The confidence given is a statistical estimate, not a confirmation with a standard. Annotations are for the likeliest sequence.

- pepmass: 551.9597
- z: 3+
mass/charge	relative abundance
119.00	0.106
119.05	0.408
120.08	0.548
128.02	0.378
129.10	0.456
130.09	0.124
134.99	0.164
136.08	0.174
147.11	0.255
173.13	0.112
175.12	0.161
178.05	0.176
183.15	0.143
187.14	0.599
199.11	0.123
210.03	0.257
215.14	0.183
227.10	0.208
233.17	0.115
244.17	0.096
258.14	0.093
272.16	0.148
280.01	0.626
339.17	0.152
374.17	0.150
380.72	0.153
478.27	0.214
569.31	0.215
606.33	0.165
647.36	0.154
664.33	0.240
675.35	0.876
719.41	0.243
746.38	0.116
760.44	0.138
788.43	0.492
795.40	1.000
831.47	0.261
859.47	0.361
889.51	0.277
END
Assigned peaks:
  120.08 Imm-F
  129.10 y1-H2O
  130.09 y1-NH3
  147.11 y1
  233.17 a2
  258.14 y2-NH3
  374.17 int. PEF
  569.31 y4
  675.35 b5
  760.44 a6
  788.43 b6
  795.40 y6
  831.47 a7
  859.47 b7
Proposed peptide: FLREEIAPEFFQK, fairly high, 90%
Modified residues: none
Calculated mass: 1652.8562 Da
Mass error: +0.6 ppm
Share of listed intensity explained: 47%
Bond coverage: 5 of 12
Protein match: U2 snRNP component HSH155 (HSH155, P49955)
Location: 474-486
Taxon: Saccharomyces cerevisiae
Measured neutral mass: 1652.857 Da

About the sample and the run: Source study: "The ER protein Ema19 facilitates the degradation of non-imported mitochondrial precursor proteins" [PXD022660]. Species listed for the study: Chlamydomonas reinhardtii and Saccharomyces cerevisiae. Experimental condition: material: cell lysate; medium: full medium with 2% glucose; extract: GFP-Trap co-immunoprecipitation, on-bead tryptic digest. Proteins were proteolysed with trypsin. Run on Q Exactive HF. Fragments with a clear isotope pattern were recalculated as singly charged ions.